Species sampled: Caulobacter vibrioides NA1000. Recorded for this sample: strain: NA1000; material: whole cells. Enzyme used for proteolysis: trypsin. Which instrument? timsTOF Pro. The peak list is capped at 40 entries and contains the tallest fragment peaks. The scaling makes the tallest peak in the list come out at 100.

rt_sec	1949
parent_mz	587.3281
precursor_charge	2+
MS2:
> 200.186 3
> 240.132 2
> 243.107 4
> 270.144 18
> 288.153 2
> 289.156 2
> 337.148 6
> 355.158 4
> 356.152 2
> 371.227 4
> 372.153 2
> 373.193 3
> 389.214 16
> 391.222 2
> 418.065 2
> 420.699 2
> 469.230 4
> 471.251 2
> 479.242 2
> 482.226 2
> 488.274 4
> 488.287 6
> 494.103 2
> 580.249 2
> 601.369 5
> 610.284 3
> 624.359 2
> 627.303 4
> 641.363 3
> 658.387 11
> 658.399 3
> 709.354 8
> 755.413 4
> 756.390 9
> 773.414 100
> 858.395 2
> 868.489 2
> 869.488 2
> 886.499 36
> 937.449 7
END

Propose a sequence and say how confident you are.
SSLIN(deam)GLVNQK, high, 99%

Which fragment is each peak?
int. NQ (243.11) | b3-18 (270.14) | b3 (288.15) | y3 (389.21) | y4-17 (471.25) | y4 (488.29) | y5 (601.37) | y6-17 (641.36) | y6 (658.39) | y7-17 (756.39) | y7 (773.41) | y8 (886.50)